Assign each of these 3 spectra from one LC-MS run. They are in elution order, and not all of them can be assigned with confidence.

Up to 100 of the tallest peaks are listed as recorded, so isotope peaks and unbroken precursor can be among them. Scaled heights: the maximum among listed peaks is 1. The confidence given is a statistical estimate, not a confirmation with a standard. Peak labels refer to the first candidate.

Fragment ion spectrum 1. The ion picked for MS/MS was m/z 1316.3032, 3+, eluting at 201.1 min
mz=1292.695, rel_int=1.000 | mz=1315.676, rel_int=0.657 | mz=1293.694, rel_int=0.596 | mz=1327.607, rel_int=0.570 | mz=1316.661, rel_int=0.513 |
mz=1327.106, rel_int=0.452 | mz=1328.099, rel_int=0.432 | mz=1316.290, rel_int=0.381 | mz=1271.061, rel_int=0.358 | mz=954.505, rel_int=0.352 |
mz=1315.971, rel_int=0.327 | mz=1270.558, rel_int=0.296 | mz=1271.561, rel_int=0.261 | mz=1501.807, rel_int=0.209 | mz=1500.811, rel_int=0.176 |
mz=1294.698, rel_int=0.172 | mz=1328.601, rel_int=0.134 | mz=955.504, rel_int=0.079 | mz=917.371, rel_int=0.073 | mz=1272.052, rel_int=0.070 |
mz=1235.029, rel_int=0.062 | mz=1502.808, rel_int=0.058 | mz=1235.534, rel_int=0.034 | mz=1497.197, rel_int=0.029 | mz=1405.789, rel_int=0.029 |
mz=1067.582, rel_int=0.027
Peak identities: {"954.505": "y9+", "1067.582": "y10+", "1292.695": "y13+", "1405.789": "y14+", "917.371": "b8+", "1235.029": "b22++", "1270.558": "b23++", "1327.106": "b24++", "955.504": "y9+ iso1", "1235.534": "b22++ iso1", "1271.061": "b23++ iso1", "1271.561": "b23++ iso2", "1272.052": "b23++ iso3", "1293.694": "y13+ iso1", "1294.698": "y13+ iso2", "1327.607": "b24++ iso1", "1328.099": "b24++ iso2", "1328.601": "b24++ iso3"}
Suggested sequence: MNRDTSPDLHYLSGFGNEFASEALPGALPVGQNSPQK isolated at M+2
Confidence: 0.60
Alternative assignments: other (prob. 0.40)

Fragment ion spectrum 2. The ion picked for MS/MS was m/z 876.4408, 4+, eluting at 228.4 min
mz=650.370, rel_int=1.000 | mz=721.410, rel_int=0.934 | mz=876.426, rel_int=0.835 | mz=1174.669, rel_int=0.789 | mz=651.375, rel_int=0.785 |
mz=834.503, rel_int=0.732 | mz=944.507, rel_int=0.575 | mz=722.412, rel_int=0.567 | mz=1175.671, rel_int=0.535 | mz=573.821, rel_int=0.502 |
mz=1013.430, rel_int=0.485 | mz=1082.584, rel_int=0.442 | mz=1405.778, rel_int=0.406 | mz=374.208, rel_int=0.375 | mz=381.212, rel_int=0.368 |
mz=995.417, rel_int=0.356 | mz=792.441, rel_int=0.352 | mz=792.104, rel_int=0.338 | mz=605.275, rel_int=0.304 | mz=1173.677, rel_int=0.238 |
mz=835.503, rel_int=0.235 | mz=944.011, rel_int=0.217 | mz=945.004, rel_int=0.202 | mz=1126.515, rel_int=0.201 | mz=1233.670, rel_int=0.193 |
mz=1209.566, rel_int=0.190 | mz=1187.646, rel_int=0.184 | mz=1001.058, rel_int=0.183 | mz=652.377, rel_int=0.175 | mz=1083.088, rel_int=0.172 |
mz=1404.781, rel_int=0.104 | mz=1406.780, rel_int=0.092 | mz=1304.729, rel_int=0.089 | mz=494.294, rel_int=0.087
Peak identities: {"381.212": "y3+", "494.294": "y4+", "721.410": "y6+", "834.503": "y7+", "1233.670": "y11+", "1304.729": "y12+", "1405.778": "y13+", "1013.430": "b10+", "1126.515": "b11+", "995.417": "b10-H2O+", "1209.566": "b12-H2O+", "605.275": "b12-H2O++", "722.412": "y6+ iso1", "835.503": "y7+ iso1", "1406.780": "y13+ iso1"}
Suggested sequence: DSVHGPFDGTITIDEANNTITAN[Deamidated]GNLIQVIYAK
Confidence: 0.70
Alternative assignments: DSVHGPFDGTITIDEANNTITANGN[Deamidated]LIQVIYAK (prob. 0.10); other (prob. 0.20)
The site of the modification is ambiguous.

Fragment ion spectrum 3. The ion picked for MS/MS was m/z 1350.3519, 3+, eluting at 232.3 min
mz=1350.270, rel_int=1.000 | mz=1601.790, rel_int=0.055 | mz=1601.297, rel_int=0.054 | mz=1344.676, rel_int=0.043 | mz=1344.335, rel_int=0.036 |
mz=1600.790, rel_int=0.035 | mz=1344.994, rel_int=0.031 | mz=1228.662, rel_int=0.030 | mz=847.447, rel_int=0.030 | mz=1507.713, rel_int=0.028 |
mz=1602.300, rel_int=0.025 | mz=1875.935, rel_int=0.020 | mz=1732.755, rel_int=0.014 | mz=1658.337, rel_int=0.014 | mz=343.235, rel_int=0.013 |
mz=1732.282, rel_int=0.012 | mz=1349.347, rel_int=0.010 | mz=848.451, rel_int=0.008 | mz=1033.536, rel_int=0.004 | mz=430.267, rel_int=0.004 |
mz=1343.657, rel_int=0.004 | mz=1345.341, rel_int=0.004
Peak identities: {"343.235": "y3+", "430.267": "y4+", "1228.662": "y12+", "1600.790": "y30++", "847.447": "b7+", "1343.657": "precursor-H2O+++", "848.451": "b7+ iso1", "1601.297": "y30++ iso1", "1601.790": "y30++ iso2", "1602.300": "y30++ iso3"}
Suggested sequence: SFLEEKLPGSRVEVEGEGC[Carbamidomethyl]NFQLNVISDELAGLSPVK isolated at M+2
Confidence: 0.60
Alternative assignments: other (prob. 0.40)

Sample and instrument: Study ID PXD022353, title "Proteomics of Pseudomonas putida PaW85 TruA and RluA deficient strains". In terms of species, the sample is from Pseudomonas putida KT2440. Peptides were generated by digestion with trypsin. Instrument for these spectra: LTQ Orbitrap XL.